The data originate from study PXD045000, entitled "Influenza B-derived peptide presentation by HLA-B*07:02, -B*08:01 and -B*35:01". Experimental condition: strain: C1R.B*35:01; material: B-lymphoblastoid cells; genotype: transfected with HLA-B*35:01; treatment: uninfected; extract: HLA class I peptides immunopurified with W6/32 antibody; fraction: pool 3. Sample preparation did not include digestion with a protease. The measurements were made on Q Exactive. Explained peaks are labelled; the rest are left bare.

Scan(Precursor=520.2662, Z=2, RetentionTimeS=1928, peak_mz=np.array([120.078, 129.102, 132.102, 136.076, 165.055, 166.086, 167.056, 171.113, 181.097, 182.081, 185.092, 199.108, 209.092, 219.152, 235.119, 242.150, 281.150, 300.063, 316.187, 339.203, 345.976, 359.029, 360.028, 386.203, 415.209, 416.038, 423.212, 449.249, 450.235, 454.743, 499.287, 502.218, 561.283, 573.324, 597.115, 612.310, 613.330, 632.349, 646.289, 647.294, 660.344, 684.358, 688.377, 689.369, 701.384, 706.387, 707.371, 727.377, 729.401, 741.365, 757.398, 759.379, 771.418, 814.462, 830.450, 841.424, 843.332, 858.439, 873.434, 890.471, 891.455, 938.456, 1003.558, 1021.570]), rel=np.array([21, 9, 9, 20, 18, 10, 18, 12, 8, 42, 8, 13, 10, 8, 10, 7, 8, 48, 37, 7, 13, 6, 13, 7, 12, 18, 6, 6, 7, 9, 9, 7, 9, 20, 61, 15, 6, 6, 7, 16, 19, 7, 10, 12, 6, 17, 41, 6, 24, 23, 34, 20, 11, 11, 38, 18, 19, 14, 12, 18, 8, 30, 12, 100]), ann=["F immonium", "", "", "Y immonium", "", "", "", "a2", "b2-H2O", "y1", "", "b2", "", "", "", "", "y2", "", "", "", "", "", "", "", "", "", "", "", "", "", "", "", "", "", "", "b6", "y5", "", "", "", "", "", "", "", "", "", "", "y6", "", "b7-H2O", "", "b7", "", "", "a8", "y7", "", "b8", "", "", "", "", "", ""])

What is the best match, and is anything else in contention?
{"TPNNGKFVY": "confident, 99%"}

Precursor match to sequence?
The theoretical m/z is 520.2640, which gives an error of +4.2 ppm.